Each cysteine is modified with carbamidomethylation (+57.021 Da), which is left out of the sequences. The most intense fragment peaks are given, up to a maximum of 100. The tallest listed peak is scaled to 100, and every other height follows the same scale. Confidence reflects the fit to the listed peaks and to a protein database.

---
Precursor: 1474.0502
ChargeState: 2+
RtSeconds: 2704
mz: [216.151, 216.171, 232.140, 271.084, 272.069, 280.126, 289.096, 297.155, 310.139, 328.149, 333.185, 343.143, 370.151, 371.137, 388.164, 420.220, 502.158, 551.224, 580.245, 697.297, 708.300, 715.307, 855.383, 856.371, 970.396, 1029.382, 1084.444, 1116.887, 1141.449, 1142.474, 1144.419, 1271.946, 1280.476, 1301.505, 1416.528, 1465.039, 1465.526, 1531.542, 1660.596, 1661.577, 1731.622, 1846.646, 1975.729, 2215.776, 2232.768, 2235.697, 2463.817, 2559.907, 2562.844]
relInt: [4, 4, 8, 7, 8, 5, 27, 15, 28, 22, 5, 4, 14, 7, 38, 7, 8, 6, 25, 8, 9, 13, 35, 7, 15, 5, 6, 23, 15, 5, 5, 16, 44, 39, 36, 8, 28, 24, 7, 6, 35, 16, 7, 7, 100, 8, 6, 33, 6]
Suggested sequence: QCVPTEPCEDAEDDCGNDFQCSTGR
Confidence: confident
Modified residues: only the fixed ones
Theoretical neutral mass: 2946.0797 Da
Share of listed intensity explained: 89%
Bonds covered: 19 of 24
Ion assignments: 232.14 -> y(2) | 333.19 -> y(3) | 420.22 -> y(4) | 580.25 -> y(5) | 708.30 -> y(6) | 855.38 -> y(7) | 970.40 -> y(8) | 1084.44 -> y(9) | 1141.45 -> y(10) | 1301.51 -> y(11) | 1660.60 -> y(14) | 1731.62 -> y(15) | 1846.65 -> y(16) | 1975.73 -> y(17) | 2232.77 -> y(19) | 1116.89 -> y(19)++ | 2559.91 -> y(22) | 1280.48 -> y(22)++ | 289.10 -> b(2) | 388.16 -> b(3) | 715.31 -> b(6) | 1416.53 -> b(12) | 1531.54 -> b(13) | 2215.78 -> y(19)-NH3 | 1271.95 -> y(22)-NH3++ | 271.08 -> b(2)-H2O | 272.07 -> b(2)-NH3 | 370.15 -> b(3)-H2O | 371.14 -> b(3)-NH3 | 697.30 -> b(6)-H2O | 1465.04 -> prec-H2O++ | 1465.53 -> prec-NH3++ | 310.14 -> int PTE-H2O | 328.15 -> int PTE | 502.16 -> int PCED

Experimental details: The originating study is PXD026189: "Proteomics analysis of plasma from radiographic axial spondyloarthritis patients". Species: Homo sapiens. Sample conditions: material: depleted plasma; treatment: adalimumab; clinical group: axial spondyloarthritis, non-responder. Protease used: trypsin. Instrument = Q Exactive HF.